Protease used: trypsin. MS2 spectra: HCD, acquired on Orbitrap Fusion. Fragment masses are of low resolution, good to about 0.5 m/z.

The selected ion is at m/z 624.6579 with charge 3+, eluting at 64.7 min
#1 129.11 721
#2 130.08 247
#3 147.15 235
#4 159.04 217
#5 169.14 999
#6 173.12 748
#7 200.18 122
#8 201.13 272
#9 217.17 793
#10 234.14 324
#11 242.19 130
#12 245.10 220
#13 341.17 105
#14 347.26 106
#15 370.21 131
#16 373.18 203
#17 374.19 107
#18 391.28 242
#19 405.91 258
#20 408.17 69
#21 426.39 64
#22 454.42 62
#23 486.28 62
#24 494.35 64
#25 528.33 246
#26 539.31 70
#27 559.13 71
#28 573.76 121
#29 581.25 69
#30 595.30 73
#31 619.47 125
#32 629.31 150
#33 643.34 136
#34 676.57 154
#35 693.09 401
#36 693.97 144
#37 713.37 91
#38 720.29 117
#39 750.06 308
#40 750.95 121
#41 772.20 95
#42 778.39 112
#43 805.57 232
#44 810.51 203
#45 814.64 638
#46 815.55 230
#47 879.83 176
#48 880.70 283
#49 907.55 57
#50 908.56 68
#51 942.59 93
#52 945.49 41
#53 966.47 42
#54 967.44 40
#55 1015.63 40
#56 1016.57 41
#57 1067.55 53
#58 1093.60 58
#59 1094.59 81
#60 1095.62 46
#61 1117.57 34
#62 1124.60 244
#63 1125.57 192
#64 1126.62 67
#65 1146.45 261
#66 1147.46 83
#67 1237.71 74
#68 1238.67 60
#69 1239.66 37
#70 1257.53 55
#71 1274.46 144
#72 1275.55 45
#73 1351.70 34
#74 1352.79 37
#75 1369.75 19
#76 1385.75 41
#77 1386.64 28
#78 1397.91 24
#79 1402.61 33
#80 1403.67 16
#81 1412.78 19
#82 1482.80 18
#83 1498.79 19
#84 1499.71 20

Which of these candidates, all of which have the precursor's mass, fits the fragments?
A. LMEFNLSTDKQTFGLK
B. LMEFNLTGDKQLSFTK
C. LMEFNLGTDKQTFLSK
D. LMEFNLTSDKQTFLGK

C
b and y ions matched: 16 for A, 15 for B, 20 for C and 16 for D.

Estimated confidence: 0.99
Fragment matches: 147.15 is y(1), 234.14 is y(2), 347.26 is y(3), 494.35 is y(4), 595.30 is y(5), 426.39 is y(7)++, 966.47 is y(8), 1067.55 is y(9), 1124.60 is y(10), 1237.71 is y(11), 619.47 is y(11)++, 1351.70 is y(12), 676.57 is y(12)++, 1498.79 is y(13), 750.06 is y(13)++, 814.64 is y(14)++, 879.83 is y(15)++, 245.10 is b(2), 129.11 is y(1)-H2O, 217.17 is a(2), 805.57 is y(14)-H2O++ or b(7), 1125.57 is y(10) 13C, 1238.67 is y(11) 13C, 1499.71 is y(13) 13C